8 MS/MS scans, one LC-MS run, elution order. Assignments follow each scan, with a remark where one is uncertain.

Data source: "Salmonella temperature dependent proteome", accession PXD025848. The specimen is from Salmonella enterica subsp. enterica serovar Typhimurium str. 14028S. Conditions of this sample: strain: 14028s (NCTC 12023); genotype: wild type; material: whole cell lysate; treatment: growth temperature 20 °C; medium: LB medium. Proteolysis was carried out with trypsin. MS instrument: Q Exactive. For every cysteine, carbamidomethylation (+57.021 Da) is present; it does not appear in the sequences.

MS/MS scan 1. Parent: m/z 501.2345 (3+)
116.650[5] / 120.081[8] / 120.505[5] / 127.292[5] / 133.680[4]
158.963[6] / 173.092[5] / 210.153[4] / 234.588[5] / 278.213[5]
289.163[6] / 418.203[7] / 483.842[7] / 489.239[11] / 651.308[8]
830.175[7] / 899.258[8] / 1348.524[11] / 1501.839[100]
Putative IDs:
1) AEHRGGSGNFAENR	fairly high, 90%
Bonds covered: 4 of 13
Fragment matches:
ion	m/z
imm. F	120.08
a(2)	173.09
y(2)	289.16
y(3)	418.20
y(4)	489.24
y(12)++	651.31

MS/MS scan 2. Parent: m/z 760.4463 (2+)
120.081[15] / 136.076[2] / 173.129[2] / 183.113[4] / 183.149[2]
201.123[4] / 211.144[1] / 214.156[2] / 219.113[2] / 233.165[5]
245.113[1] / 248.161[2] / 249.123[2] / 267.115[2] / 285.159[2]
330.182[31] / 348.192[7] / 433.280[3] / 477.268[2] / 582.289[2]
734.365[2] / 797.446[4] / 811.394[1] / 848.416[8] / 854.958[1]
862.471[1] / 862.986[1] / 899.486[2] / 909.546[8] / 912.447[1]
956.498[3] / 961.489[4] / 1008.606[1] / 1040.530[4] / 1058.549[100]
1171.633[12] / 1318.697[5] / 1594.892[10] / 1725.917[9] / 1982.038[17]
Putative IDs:
1) QLAAQVPAEPVVLGK	low, 60%
2) something unlisted	low, 40%
Fragment matches:
ion	m/z
a(2)	214.16
y(9)	909.55
y(10)	1008.61

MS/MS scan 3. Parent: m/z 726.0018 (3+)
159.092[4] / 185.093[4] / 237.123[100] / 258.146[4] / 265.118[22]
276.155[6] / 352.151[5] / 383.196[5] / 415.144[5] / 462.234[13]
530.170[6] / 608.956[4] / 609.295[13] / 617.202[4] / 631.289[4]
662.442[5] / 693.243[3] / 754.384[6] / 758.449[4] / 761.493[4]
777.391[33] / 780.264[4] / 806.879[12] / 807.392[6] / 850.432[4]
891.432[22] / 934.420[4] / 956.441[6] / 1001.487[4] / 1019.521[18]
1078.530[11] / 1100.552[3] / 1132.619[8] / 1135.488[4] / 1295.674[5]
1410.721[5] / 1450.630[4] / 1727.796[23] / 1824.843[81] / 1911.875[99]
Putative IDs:
1) TYSPDSDDYLKNPAFWEK	high, 99%
Bonds covered: 13 of 17
Fragment matches:
ion	m/z
imm. W	159.09
internal-SP	185.09
a(2)	237.12
y(2)-H2O	258.15
b(2)	265.12
y(2)	276.16
b(3)	352.15
internal-PDSD	415.14
y(3)	462.23
internal-PDSDD	530.17
y(15)+++	608.96
y(4)	609.30
internal-PAFWE	631.29
y(6)	777.39
y(13)++	806.88
y(7)	891.43
y(16)++	956.44
y(8)	1019.52
y(9)	1132.62
y(10)	1295.67
y(11)	1410.72
y(14)	1727.80
y(15)	1824.84
y(16)	1911.88

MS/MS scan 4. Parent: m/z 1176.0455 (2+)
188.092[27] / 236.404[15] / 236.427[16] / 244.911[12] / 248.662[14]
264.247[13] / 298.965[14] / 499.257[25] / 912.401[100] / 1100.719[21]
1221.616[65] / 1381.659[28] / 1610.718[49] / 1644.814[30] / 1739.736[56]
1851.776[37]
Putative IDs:
1) AVEQALEDNCPLVCFSASGGAR	fairly high, 90%
Bonds covered: 6 of 21
Fragment matches:
ion	m/z
b(5)	499.26
y(9)	912.40
y(12)	1221.62
y(13)	1381.66
y(15)	1610.72
y(16)	1739.74

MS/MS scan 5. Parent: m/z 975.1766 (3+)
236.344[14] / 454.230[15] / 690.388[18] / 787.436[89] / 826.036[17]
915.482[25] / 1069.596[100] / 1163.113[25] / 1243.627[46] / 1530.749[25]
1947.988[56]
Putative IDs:
1) TAIDQALSRLPQVEGTGGDVQPSSELVR	low, 60%
2) something unlisted	low, 40%
Fragment matches:
ion	m/z
internal-PQVE	454.23
y(6)	690.39
y(7)	787.44
y(8)	915.48
b(10)	1069.60
y(12)	1243.63
y(15)	1530.75

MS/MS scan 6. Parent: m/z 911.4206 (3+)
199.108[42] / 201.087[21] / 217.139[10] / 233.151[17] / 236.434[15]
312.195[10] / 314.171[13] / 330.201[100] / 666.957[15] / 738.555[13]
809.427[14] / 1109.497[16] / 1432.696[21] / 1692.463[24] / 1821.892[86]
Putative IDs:
1) AELNPQRPESFYGGGAEGYTDYPTL	fairly high, 90%
Bonds covered: 6 of 24
Fragment matches:
ion	m/z
internal-PT	199.11
b(2)	201.09
y(2)	233.15
y(3)-H2O	312.20
b(3)	314.17
y(3)	330.20
b(7)	809.43
b(12)	1432.70

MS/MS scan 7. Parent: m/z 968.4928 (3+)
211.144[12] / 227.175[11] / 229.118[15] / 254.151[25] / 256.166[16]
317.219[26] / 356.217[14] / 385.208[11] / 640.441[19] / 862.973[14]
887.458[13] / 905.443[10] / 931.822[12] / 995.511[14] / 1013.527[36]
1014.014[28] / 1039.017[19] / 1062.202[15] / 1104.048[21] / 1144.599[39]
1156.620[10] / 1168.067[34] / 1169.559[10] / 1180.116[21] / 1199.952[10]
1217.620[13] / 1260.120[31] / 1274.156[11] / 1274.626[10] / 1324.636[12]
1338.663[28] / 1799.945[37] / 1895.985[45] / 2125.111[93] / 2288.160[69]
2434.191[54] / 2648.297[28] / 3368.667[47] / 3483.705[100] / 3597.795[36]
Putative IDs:
1) GVVECAYVEGDGQYARFFSQPLLLGK	fairly high, 90%
Bonds covered: 9 of 25
Fragment matches:
ion	m/z
b(3)	256.17
y(3)	317.22
b(4)	385.21
y(6)	640.44
y(15)++	862.97
y(18)++	1013.53
y(20)++	1144.60
y(21)++	1180.12
y(22)++	1260.12
y(23)++	1324.64
y(19)	2125.11
y(20)	2288.16
y(23)	2648.30

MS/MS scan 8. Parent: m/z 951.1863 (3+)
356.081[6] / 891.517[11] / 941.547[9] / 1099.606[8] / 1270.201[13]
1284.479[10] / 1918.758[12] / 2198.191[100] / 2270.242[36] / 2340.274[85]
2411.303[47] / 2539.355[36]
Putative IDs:
1) ALQQAAAGEMVLSEALTPVLAASLRANR	low, 60%
2) something unlisted	low, 40%
Fragment matches:
ion	m/z
y(17)++	891.52
y(21)++	1099.61
y(25)++	1270.20
y(21)	2198.19
y(23)	2340.27
y(24)	2411.30
y(25)	2539.36